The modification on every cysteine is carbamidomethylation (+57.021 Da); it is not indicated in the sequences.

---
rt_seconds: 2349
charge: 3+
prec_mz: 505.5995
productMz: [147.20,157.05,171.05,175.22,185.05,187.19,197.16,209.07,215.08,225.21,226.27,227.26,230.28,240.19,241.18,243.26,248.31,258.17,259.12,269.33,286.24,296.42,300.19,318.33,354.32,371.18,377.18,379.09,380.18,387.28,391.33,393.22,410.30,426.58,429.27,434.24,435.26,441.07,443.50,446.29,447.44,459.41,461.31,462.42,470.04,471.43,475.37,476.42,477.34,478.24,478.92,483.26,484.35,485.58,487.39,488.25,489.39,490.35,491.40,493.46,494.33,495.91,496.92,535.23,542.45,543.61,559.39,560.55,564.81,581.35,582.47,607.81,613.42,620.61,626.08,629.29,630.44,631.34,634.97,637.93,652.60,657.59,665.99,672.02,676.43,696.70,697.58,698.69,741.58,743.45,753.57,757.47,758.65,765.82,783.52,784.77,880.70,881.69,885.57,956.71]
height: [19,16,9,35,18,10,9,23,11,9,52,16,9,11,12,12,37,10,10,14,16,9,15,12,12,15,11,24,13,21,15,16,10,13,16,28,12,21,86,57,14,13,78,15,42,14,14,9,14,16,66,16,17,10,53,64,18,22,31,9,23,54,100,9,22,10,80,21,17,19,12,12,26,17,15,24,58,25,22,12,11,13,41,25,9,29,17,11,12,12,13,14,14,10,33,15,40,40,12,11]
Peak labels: 147.20 (y1 +K), 318.33 (y2 +K(carb)), 446.29 (y3 +Q), 559.39 (y4 +L), 630.44 (y5 +A), 371.18 (b3 +QLE), 629.29 (b5 +EE), 757.47 (b6 +Q), 885.57 (b7 +Q), 443.50 (b7^2), 478.92 (b8^2 +A), 470.04 (b8-H2O^2), 447.44 (y3 13C), 560.55 (y4 13C), 631.34 (y5 13C)
Best candidate: QLEEEQQALQK(carb)K - probable
Chemical formula: C63H107N19O24; Theoretical neutral mass: 1513.7736 Da; Explained intensity: 24%; Bonds covered: 8 of 11; From protein: Tropomyosin beta chain (Tpm2, P58774); Protein positions: 38-49; Order not fixed by the main ion series: Q1-E3

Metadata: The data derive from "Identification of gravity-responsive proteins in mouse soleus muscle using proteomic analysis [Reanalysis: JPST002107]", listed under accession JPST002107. The material is from Mus musculus. Proteins were cut into peptides with trypsin. Note that the data were acquired on LTQ Orbitrap Elite with CID fragmentation. Fragment m/z values are accurate only to about 0.5.